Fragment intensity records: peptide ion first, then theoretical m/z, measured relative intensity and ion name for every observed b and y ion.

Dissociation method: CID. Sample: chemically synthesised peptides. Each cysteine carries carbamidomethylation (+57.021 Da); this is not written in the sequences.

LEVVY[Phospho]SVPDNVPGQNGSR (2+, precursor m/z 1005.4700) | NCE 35
BEGIN PEAKS
342.202	0.01 <b_3>
433.215	0.02 <y_4>
441.271	0.02 <b_4>
561.274	0.02 <y_5>
570.773	0.03 <y_11++>
618.295	0.02 <y_6>
684.300	0.05 <b_5>
715.348	0.80 <y_7>
771.332	0.05 <b_6>
785.338	0.02 <y_14++>
814.417	0.06 <y_8>
834.872	0.05 <y_15++>
870.401	0.22 <b_7>
884.407	0.04 <y_16++>
928.460	0.05 <y_9>
948.928	0.03 <y_17++>
967.454	0.01 <b_8>
1043.486	0.03 <y_10>
1082.481	0.03 <b_9>
1140.539	1.00 <y_11>
1196.523	0.04 <b_10>
1239.608	0.06 <y_12>
1295.592	0.43 <b_11>
1326.640	0.12 <y_13>
1569.669	0.05 <y_14>
1577.725	0.02 <b_14>
1691.768	0.01 <b_15>
1835.821	0.01 <b_17>
END PEAKS

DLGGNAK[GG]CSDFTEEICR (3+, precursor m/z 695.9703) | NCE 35
BEGIN PEAKS
229.118	0.09 <b_2>
286.140	0.04 <b_3>
335.150	0.06 <y_2>
343.161	0.05 <b_4>
353.663	0.03 <y_5++>
385.693	0.02 <b_7++>
404.187	0.06 <y_6++>
448.234	0.12 <y_3>
457.204	0.08 <b_5>
465.709	0.04 <b_8++>
477.721	0.06 <y_7++>
509.225	0.15 <b_9++>
528.241	0.09 <b_6>
535.235	0.04 <y_8++>
566.738	0.09 <b_10++>
577.276	0.20 <y_4>
578.751	0.10 <y_9++>
640.272	0.14 <b_11++>
658.766	0.47 <y_10++>
706.319	0.20 <y_5>
755.317	0.10 <b_13++>
770.379	0.12 <b_7>
779.835	0.16 <y_11++>
807.367	0.55 <y_6>
815.353	0.16 <y_12++>
819.839	0.11 <b_14++>
872.375	0.11 <y_13++>
876.381	0.05 <b_15++>
900.886	0.12 <y_14++>
929.396	1.00 <y_15++>
930.410	0.85 <b_8>
954.435	0.06 <y_7>
956.396	0.06 <b_16++>
985.938	0.06 <y_16++>
1017.442	0.03 <b_9>
1069.462	0.04 <y_8>
1132.469	0.01 <b_10>
1156.494	0.03 <y_9>
1279.537	0.02 <b_11>
1316.525	0.01 <y_10>
END PEAKS

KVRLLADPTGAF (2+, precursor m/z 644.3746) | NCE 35
BEGIN PEAKS
384.272	0.02 <b_3>
395.193	0.01 <y_4>
398.756	0.01 <b_7++>
492.245	0.65 <y_5>
497.356	0.09 <b_4>
526.317	0.14 <b_10++>
530.793	0.01 <y_10++>
561.835	0.92 <b_11++>
607.272	0.05 <y_6>
610.440	0.07 <b_5>
678.309	0.01 <y_7>
681.477	0.11 <b_6>
796.504	1.00 <b_7>
893.557	0.01 <b_8>
904.477	0.01 <y_9>
994.604	0.02 <b_9>
1051.626	0.02 <b_10>
1060.579	0.02 <y_10>
1122.663	0.02 <b_11>
1159.647	0.02 <y_11>
END PEAKS

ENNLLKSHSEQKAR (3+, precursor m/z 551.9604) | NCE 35
BEGIN PEAKS
244.093	0.03 <b_2>
246.156	0.01 <y_2>
251.658	0.02 <y_4++>
356.703	0.03 <b_6++>
359.696	0.05 <y_6++>
374.251	0.01 <y_3>
428.225	0.07 <y_7++>
471.741	1.00 <y_8++>
502.310	0.10 <y_4>
512.265	0.01 <b_9++>
535.789	0.02 <y_9++>
584.304	0.05 <b_5>
631.352	0.03 <y_5>
640.815	0.04 <b_11++>
705.894	0.14 <y_12++>
712.399	0.02 <b_6>
718.384	0.05 <y_6>
762.916	0.02 <y_13++>
END PEAKS

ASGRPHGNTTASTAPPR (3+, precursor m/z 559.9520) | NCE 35
BEGIN PEAKS
175.119	0.05 <y_1>
272.172	0.05 <y_2>
303.659	0.09 <b_6++>
332.170	0.09 <b_7++>
369.224	0.77 <y_3>
372.199	0.09 <b_4>
389.191	0.23 <b_8++>
439.715	0.32 <b_9++>
440.262	0.64 <y_4>
469.252	0.09 <b_5>
490.239	0.41 <b_10++>
508.262	0.18 <y_10++>
525.757	1.00 <b_11++>
536.773	0.14 <y_11++>
541.309	1.00 <y_5>
569.273	0.18 <b_12++>
605.302	0.05 <y_12++>
606.311	0.23 <b_6>
619.797	0.32 <b_13++>
628.341	0.95 <y_6>
653.829	0.14 <y_13++>
655.316	0.77 <b_14++>
663.332	0.09 <b_7>
699.378	0.68 <y_7>
703.842	0.14 <b_15++>
731.879	0.09 <y_14++>
752.369	0.14 <b_16++>
760.390	0.14 <y_15++>
777.375	0.09 <b_8>
800.426	0.32 <y_8>
803.906	0.05 <y_16++>
901.474	0.09 <y_9>
END PEAKS

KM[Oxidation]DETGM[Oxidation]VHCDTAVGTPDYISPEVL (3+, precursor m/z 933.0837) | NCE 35
BEGIN PEAKS
413.159	0.05 <b_7++>
457.266	0.14 <y_4>
544.298	0.13 <y_5>
611.238	0.01 <b_10++>
657.382	0.02 <y_6>
719.276	0.03 <b_12++>
754.794	0.10 <b_13++>
804.329	0.37 <b_14++>
820.445	0.02 <y_7>
825.312	0.01 <b_7>
832.839	0.06 <b_15++>
883.363	0.98 <b_16++>
924.380	0.06 <b_8>
989.403	0.06 <b_18++>
1032.525	0.20 <y_9>
1060.487	0.01 <y_19++>
1061.439	0.02 <b_9>
1070.935	0.12 <b_19++>
1127.477	0.89 <b_20++>
1133.573	0.02 <y_10>
1139.522	0.03 <y_21++>
1170.993	1.00 <b_21++>
1190.594	0.10 <y_11>
1284.040	0.35 <b_23++>
1289.662	0.03 <y_12>
1333.575	0.05 <b_24++>
1335.074	0.04 <y_24++>
END PEAKS

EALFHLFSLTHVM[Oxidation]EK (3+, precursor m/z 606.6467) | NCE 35
BEGIN PEAKS
201.087	0.04 <b_2>
261.633	0.02 <y_4++>
276.155	0.02 <y_2>
314.171	0.02 <b_3>
330.163	0.21 <y_5++>
380.687	0.20 <y_6++>
423.191	0.11 <y_3>
437.229	0.08 <y_7++>
461.239	0.02 <b_4>
480.745	0.11 <y_8++>
522.259	0.24 <y_4>
529.787	0.02 <b_9++>
554.279	0.32 <y_9++>
580.311	1.00 <b_10++>
598.298	0.12 <b_5>
610.821	0.19 <y_10++>
648.840	0.04 <b_11++>
659.318	0.26 <y_5>
679.350	0.84 <y_11++>
698.375	0.05 <b_12++>
711.382	0.02 <b_6>
752.884	0.58 <y_12++>
760.366	0.21 <y_6>
771.892	0.05 <b_13++>
809.427	0.45 <y_13++>
836.414	0.24 <b_14++>
844.945	0.09 <y_14++>
858.451	0.02 <b_7>
873.450	0.02 <y_7>
945.483	0.02 <b_8>
960.482	0.05 <y_8>
1107.550	0.02 <y_9>
END PEAKS

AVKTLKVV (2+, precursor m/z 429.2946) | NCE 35
BEGIN PEAKS
171.113	0.16 <b_2>
217.155	0.20 <y_2>
299.208	0.04 <b_3>
321.221	0.03 <b_6++>
344.242	0.74 <y_6++>
345.250	0.08 <y_3>
370.755	1.00 <b_7++>
393.776	0.10 <y_7++>
400.255	0.06 <b_4>
458.334	0.07 <y_4>
513.340	0.17 <b_5>
559.381	0.33 <y_5>
641.434	0.27 <b_6>
687.476	0.34 <y_6>
740.503	0.15 <b_7>
END PEAKS

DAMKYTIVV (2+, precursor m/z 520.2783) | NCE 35
BEGIN PEAKS
187.071	0.02 <b_2>
217.155	0.13 <y_2>
318.112	0.02 <b_3>
330.239	0.02 <y_3>
412.205	0.07 <b_7++>
427.246	0.01 <y_7++>
446.207	0.03 <b_4>
461.739	1.00 <b_8++>
462.765	0.02 <y_8++>
594.350	0.02 <y_5>
609.270	0.01 <b_5>
710.318	0.04 <b_6>
722.445	0.05 <y_6>
823.402	0.50 <b_7>
853.485	0.05 <y_7>
922.470	0.34 <b_8>
END PEAKS

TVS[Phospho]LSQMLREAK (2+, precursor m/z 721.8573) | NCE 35
BEGIN PEAKS
218.150	0.15 <y_2>
347.193	0.08 <y_3>
368.122	0.06 <b_3>
374.213	0.01 <y_6++>
438.242	0.03 <y_7++>
481.206	0.06 <b_4>
481.758	0.04 <y_8++>
503.294	0.21 <y_4>
538.300	0.45 <y_9++>
548.765	0.05 <b_9++>
613.286	0.13 <b_10++>
616.378	0.17 <y_5>
621.799	1.00 <y_10++>
648.805	0.07 <b_11++>
671.333	0.07 <y_11++>
696.296	0.05 <b_6>
747.418	0.15 <y_6>
827.337	0.01 <b_7>
875.477	0.15 <y_7>
940.421	0.01 <b_8>
962.509	0.41 <y_8>
1075.593	0.21 <y_9>
1096.522	0.09 <b_9>
1225.565	0.23 <b_10>
1242.591	0.05 <y_10>
1296.602	0.21 <b_11>
END PEAKS

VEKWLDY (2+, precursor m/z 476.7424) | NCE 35
BEGIN PEAKS
182.081	0.47 <y_1>
229.118	0.02 <b_2>
297.108	0.01 <y_2>
386.205	0.23 <b_6++>
656.377	0.02 <b_5>
724.366	0.06 <y_5>
771.404	1.00 <b_6>
END PEAKS

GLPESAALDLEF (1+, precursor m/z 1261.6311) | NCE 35
BEGIN PEAKS
555.277	0.02 <b_6>
626.314	0.09 <b_7>
636.324	0.02 <y_5>
707.361	0.03 <y_6>
739.398	0.23 <b_8>
778.398	0.02 <y_7>
854.425	0.25 <b_9>
865.430	0.06 <y_8>
967.509	0.45 <b_10>
1091.526	0.70 <y_10>
1096.552	1.00 <b_11>
END PEAKS